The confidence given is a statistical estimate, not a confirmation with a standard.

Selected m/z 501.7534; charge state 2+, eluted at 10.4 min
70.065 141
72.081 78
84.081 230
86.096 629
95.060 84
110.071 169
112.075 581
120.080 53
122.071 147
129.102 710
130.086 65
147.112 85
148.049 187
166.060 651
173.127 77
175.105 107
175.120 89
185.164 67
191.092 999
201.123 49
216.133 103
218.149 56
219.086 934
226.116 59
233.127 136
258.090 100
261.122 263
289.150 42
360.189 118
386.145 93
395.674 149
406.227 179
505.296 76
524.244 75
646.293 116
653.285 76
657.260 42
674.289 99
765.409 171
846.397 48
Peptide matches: {"LVHEGYER": "98%"}
Theoretical neutral mass: 1001.4930 Da | Intensity explained: 16% | Cleavages seen: 4 of 7 | Source protein: Protein translocase subunit SecA (secA, A0A0K2G7Q5) | Species: Nitrospira moscoviensis | Measured neutral mass: 1001.492 Da | Stretches of unproven order: L1-V2, G5-E7
Annotation:
m/z 175.120: y1
m/z 524.244: y4
m/z 653.285: y5
m/z 395.674: y6(2+)
m/z 185.164: a2
m/z 72.081: imm. V
m/z 86.096: imm. L/I
m/z 110.071: imm. H

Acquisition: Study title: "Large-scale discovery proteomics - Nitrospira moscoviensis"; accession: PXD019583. The biological source of the sample is Nitrospira moscoviensis. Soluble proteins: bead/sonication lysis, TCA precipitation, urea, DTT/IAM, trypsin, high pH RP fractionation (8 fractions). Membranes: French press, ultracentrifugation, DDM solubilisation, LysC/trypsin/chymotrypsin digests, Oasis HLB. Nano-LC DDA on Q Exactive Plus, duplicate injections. Recorded for this sample: run type: fraction series; strain: M-1; genome: NZ_CP011801.1; material: cells; medium: NOB mineral salts medium with nitrite; setting: membrane bioreactor, steady state; extract: soluble protein fraction, high pH reversed-phase fractionated; fraction: high pH fraction 2. Protein digestion was performed with trypsin.